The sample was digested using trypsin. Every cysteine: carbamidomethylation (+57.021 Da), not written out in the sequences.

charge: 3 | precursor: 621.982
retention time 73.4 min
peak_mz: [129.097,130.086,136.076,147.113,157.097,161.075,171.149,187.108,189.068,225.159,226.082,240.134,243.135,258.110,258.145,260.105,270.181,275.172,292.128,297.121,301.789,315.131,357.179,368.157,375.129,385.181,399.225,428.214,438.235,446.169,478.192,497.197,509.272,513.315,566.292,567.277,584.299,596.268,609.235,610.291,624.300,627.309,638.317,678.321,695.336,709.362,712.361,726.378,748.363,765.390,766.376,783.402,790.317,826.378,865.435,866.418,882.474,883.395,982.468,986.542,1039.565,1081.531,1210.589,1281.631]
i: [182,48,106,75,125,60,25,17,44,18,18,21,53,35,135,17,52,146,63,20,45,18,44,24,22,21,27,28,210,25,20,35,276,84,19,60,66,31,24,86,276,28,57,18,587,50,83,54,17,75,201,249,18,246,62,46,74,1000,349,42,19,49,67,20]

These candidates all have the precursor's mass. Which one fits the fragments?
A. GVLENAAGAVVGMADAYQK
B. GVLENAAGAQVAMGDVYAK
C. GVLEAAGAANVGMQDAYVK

A, peptide GVLENAAGAVVGMADAYQK.

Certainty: 99%
Explained peaks: y1 +K at 147.113 | y2 +Q at 275.172 | y3 +Y at 438.235 | y4 +A at 509.272 | y5 +D at 624.300 | y6 +A at 695.336 | y7 +M at 826.378 | y8 +G at 883.395 | y9 +V at 982.468 | y10 +V at 1081.531 | b2 +GV at 157.097 | b3 +L at 270.181 | b4 +E at 399.225 | b6 +NA at 584.299 | b8 +AG at 712.361 | b9 +A at 783.402 | b10 +V at 882.474 | y1-NH3 at 130.086 | y2-NH3 at 258.145 | b6-H2O at 566.292 | b6-NH3 at 567.277 | b7-NH3 at 638.317 | b9-H2O at 765.390 | b9-NH3 at 766.376 | b10-NH3 at 865.435 | int. GM-CO at 161.075 | int. GM at 189.068 | int. LE at 243.135 | int. ADA at 258.110 | int. GMA at 260.105 | int. YQ at 292.128 | int. ENA-H2O at 297.121 | int. ENA at 315.131 | int. LEN at 357.179 | int. LENA at 428.214 | int. DAYQ at 478.192 | immonium Y at 136.076